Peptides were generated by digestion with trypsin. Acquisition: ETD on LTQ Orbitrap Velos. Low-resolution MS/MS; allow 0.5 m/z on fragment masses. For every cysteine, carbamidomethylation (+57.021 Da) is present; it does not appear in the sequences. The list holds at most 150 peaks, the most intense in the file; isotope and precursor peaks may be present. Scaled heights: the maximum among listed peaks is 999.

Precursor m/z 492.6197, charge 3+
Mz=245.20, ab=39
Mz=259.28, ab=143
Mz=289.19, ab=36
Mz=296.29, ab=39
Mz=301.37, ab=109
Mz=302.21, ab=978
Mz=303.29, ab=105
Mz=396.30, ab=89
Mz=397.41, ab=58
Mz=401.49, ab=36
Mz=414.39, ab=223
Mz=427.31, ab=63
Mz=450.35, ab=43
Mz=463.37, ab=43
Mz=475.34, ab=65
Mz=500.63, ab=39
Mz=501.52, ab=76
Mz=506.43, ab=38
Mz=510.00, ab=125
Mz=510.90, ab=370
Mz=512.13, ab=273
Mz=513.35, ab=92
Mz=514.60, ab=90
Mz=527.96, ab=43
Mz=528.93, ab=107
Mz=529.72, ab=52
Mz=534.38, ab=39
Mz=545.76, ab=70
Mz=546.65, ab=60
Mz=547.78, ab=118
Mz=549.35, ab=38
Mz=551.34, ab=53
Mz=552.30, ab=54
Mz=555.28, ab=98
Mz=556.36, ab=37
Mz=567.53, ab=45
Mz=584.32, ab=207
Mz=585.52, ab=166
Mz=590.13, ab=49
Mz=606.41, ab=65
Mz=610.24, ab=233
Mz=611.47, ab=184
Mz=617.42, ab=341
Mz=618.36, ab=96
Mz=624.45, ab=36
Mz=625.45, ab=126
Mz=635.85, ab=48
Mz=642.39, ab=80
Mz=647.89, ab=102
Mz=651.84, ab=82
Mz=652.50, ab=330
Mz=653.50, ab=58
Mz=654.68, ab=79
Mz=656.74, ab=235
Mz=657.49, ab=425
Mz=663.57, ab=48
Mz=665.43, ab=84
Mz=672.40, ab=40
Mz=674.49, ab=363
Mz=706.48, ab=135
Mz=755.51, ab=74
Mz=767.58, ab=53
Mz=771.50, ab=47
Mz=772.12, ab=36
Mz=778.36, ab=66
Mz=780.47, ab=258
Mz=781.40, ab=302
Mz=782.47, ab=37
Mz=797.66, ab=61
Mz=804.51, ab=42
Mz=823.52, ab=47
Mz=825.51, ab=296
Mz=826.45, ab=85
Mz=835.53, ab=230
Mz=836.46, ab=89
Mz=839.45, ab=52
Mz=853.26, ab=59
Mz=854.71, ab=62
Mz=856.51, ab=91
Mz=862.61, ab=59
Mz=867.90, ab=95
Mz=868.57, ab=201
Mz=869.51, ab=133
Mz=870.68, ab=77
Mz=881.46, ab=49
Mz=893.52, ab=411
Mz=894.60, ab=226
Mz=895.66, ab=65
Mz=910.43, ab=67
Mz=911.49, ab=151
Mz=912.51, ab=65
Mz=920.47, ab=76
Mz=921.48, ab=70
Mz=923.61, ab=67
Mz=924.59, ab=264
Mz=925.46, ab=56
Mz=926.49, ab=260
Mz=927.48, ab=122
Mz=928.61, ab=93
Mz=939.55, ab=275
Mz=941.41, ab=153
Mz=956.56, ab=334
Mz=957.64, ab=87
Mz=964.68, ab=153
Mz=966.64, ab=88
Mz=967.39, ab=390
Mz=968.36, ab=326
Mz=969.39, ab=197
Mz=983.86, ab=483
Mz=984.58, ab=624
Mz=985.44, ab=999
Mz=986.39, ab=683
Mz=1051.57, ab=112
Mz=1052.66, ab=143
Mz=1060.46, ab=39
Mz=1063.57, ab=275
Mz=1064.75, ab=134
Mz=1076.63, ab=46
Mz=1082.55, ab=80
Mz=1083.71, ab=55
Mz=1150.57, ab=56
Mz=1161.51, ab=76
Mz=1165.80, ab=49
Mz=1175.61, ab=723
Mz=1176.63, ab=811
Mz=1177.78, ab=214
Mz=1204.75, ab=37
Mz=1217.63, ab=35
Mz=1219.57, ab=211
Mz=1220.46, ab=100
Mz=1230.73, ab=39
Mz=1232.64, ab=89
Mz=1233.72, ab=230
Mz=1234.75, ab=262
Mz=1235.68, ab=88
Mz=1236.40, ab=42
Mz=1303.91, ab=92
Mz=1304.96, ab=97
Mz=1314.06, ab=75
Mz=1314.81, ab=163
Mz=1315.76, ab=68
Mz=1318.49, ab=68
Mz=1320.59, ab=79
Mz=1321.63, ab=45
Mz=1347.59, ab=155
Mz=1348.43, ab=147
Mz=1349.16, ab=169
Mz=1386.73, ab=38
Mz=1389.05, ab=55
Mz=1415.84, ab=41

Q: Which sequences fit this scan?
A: RQNPALQTHLGLK
ID confidence: 99%

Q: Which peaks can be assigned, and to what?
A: 302.21: c2, 414.39: z4, 551.34: z5, 584.32: c5, 617.42: c11²⁺, 652.50: z12²⁺ or z6, 780.47: z7, 825.51: c7, 893.52: z8, 926.49: c8, 964.68: z9, 1063.57: c9, 1175.61: z11, 1176.63: c10, 1233.72: c11